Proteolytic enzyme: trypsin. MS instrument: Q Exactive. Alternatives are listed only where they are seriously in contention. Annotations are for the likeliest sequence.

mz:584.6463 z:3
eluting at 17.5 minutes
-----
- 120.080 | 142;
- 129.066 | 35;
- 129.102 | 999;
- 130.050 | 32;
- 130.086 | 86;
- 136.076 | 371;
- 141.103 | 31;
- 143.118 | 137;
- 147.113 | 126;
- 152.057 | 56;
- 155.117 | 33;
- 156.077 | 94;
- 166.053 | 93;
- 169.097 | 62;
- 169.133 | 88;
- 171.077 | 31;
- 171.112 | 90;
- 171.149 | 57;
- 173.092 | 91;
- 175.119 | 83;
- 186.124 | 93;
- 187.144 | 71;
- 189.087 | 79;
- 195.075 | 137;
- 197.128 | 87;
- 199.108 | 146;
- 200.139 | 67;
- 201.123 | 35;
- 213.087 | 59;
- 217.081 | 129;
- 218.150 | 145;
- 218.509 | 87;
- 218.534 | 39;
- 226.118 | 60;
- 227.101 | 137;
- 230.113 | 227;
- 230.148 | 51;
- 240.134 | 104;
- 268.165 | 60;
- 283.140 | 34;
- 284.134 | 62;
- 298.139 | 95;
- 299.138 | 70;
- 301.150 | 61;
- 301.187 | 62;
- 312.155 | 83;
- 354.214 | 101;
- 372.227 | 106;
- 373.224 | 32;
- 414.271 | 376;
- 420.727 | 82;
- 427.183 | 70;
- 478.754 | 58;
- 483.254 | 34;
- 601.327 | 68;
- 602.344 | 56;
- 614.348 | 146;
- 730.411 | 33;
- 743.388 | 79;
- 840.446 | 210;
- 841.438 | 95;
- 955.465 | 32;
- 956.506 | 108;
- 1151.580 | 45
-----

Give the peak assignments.
147.113	y1 +K
218.150	y2 +A
414.271	y4 +PV
614.348	y6 +AE
743.388	y7 +E
840.446	y8 +P
420.727	y8²⁺
955.465	y9 +D
1151.580	y11 +PV
230.113	b2 +TQ
301.150	b3 +A
601.327	b6 +TKA
129.102	y1-H2O
130.086	y1-NH3
200.139	y2-H2O
201.123	y2-NH3
213.087	b2-NH3
283.140	b3-H2O
268.165	internal APV
298.139	internal PEA
301.187	internal ATK
312.155	internal PVD
427.183	internal PEAE

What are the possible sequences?
TQATKAPVDPEAEPVAK
Estimated probability: 0.99
Alternatives: n/a

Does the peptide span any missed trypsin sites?
The peptide has 1, after K5.